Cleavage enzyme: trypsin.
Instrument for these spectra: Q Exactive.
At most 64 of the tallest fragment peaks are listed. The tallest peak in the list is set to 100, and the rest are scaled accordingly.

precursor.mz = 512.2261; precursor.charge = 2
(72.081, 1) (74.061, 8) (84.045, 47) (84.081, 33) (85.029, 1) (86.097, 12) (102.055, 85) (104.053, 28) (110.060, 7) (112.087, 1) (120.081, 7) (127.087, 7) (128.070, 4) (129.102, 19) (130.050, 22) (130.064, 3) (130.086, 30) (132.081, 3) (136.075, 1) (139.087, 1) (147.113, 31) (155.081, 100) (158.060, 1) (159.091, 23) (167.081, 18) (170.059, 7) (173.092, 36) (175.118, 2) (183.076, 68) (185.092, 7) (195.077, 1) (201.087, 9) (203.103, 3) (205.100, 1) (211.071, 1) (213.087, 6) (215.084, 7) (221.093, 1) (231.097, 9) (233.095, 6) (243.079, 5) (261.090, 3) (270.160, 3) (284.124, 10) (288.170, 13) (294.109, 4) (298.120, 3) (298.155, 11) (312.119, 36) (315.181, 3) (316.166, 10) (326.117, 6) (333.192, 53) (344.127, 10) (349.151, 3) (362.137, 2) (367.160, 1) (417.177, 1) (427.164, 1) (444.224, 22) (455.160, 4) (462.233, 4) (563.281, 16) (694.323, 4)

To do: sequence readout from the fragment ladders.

For the precursor at m/z 512.2261 in charge state 2+, the neutral mass is 1022.438 Da.

y ladder, read from the C-terminal end, beginning with water plus a proton (19.018):
y1 147.113: +128.095 = K
y2 333.192: +186.079 = W
y3 462.233: +129.041 = E
y4 563.281: +101.048 = T
y5 694.323: +131.042 = M
From the final y ion to the full peptide (MH+): 329.12 = an unresolved gap

That gives <329.12>MTEWK; these steps do not settle the rest.

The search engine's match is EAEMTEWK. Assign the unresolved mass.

- EAE: calculated 329.122, observed 329.12
Whole peptide: calculated 1022.438 Da, measured 1022.438.

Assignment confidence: 99%
Ion assignments:
a1	102.055
b2-H2O	183.076
y2	333.192
E-H2O immonium	84.045
a2	173.092
b3-H2O	312.119
K-NH3 immonium	84.081
y1	147.113
y1-NH3	130.086
M immonium	104.053
W immonium	159.091
y3-H2O	444.224
y1-H2O	129.102
y4	563.281
y2-NH3	316.166
int EMT-H2O	344.127
int TE	231.097
b2	201.087
T immonium	74.061
int MT-H2O	215.084
int MT	233.095
int TE-H2O	213.087
int EM-H2O	243.079
y5	694.323
y3	462.233
int TE-CO	203.103
y2-H2O	315.181
int EM	261.090
int EMT	362.137
int TEW	417.177
int MT-CO	205.100